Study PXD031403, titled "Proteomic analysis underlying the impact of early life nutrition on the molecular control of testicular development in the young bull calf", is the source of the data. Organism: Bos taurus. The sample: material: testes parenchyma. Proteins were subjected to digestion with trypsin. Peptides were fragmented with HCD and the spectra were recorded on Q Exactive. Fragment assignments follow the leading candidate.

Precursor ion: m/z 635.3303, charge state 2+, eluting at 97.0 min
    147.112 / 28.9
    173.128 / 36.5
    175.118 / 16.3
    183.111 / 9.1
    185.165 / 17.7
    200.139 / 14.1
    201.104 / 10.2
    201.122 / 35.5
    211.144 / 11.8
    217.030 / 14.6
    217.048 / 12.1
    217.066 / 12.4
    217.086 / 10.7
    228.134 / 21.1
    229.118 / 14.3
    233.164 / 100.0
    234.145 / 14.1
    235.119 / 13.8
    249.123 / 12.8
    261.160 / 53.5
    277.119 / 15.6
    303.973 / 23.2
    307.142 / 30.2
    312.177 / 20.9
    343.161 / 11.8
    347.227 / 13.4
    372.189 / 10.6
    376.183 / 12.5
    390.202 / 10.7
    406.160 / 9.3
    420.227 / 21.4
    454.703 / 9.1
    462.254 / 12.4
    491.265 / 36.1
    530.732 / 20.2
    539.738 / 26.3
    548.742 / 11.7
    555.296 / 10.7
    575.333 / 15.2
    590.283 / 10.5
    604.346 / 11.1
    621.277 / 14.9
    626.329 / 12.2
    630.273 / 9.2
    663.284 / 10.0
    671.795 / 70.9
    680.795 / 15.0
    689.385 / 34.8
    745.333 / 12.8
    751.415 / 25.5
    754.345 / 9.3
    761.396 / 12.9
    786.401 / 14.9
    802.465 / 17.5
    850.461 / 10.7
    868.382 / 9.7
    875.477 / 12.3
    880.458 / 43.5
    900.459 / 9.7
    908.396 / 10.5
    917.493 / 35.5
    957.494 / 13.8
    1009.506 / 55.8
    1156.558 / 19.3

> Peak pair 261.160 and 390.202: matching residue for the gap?
The separation is 129.042, consistent with glutamate (E) at residue mass 129.043.

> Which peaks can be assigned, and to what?
147.112 [y1]; 307.142 [y2]; 420.227 [y3]; 491.265 [y4]; 604.346 [y5]; 751.415 [y6]; 880.458 [y7]; 1009.506 [y8]; 1156.558 [y9]; 261.160 [b2]; 390.202 [b3]; 372.189 [b3-H2O]; 233.164 [a2]; 626.329 [prec-H2O++]; 406.160 [int. FEE]

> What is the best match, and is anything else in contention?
{"LFEEFLALC(cam)K": "99%"}